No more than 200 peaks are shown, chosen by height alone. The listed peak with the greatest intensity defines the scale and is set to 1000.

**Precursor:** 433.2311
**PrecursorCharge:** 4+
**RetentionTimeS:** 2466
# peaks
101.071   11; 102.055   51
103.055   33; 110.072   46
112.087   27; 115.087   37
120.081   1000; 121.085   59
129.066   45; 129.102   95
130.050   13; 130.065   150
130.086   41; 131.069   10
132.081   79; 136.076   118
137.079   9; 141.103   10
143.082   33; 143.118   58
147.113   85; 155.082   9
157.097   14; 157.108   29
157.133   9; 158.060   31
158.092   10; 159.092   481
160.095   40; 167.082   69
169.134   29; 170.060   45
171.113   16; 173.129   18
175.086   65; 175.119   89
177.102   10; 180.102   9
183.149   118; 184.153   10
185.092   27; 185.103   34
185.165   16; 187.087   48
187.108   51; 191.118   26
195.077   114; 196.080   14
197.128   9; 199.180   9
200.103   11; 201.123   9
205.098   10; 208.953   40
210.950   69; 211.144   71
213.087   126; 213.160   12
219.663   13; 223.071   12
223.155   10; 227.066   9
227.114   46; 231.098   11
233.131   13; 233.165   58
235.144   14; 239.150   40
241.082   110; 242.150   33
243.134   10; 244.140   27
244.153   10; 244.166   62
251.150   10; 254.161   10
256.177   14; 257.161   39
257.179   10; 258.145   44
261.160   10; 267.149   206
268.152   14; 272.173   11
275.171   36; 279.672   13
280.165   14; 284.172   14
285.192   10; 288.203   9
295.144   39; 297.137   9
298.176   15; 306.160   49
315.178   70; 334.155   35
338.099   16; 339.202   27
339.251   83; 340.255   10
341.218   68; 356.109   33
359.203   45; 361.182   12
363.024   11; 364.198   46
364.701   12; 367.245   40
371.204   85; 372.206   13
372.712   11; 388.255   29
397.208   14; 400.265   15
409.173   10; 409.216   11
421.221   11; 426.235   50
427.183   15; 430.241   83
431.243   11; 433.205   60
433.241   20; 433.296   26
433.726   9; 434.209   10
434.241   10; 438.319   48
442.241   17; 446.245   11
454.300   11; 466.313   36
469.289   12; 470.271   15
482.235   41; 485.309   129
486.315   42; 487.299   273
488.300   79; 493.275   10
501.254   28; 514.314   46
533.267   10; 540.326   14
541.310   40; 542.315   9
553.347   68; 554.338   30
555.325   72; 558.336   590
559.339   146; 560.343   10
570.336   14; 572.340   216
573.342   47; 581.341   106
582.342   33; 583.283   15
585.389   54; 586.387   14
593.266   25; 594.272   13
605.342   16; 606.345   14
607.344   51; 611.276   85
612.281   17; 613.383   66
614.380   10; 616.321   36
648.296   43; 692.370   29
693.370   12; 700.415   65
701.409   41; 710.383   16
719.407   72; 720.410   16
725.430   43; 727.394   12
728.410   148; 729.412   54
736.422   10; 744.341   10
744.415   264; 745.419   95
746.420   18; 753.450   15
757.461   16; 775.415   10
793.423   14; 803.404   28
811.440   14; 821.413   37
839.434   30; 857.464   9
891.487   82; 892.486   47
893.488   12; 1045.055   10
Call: EEDVRPIFWASRPK, good, 90%
Calculated mass: 1728.8948 Da
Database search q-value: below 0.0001
Organism: Homo sapiens
Order not fixed by the main ion series: E1-I7
Labelled peaks: 147.11 y(1) | 244.17 y(2) | 400.27 y(3) | 487.30 y(4) | 244.15 y(4)++ | 558.34 y(5) | 279.67 y(5)++ | 744.42 y(6) | 891.49 y(7) | 446.25 y(7)++ | 839.43 b(7) | 129.10 y(1)-H2O | 130.09 y(1)-NH3 | 469.29 y(4)-H2O | 470.27 y(4)-NH3 | 540.33 y(5)-H2O | 541.31 y(5)-NH3 | 727.39 y(6)-NH3 | 364.20 y(6)-NH3++ | 241.08 b(2)-H2O | 356.11 b(3)-H2O | 611.28 b(5)-H2O | 821.41 b(7)-H2O | 102.06 a(1) | 231.10 a(2) | 183.15 int(PI-CO) | 211.14 int(PI) | 233.17 int(IF-CO) | 244.14 int(SR) | 254.16 int(RP) | 256.18 int(VR) | 261.16 int(IF) | 306.16 int(FW-CO) | 315.18 int(ASR) | 334.16 int(FW) | 367.25 int(RPI) | 371.20 int(DVR) | 466.31 int(VRPI) | 501.25 int(WASR) | 514.31 int(RPIF) | 112.09 immonium R-NH3 | 120.08 immonium F | 159.09 immonium W | 121.09 immonium F iso1 | 160.10 immonium W iso1 | 184.15 int(PI-CO) iso1 | 364.70 y(6)-NH3++ iso1 | 372.21 int(DVR) iso1 | 488.30 y(4) iso1 | 542.32 y(5)-NH3 iso1 | 559.34 y(5) iso1 | 560.34 y(5) iso2 | 612.28 b(5)-H2O iso1 | 745.42 y(6) iso1 | 746.42 y(6) iso2 | 892.49 y(7) iso1 | 893.49 y(7) iso2
Likely also present: FFSPLQK (2+, m/z 433.74): 275.17 y(2) | 295.14 b(2) | 388.26 y(3) | 485.31 y(4) | 572.34 y(5) | 719.41 y(6)

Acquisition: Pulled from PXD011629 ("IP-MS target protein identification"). Experimental condition: material: SDS-PAGE gel band of immunoprecipitate; treatment: immunoprecipitation with monoclonal antibody; extract: antibody pull-down, in-gel digest. Protease: trypsin. Ion dissociation was performed by HCD.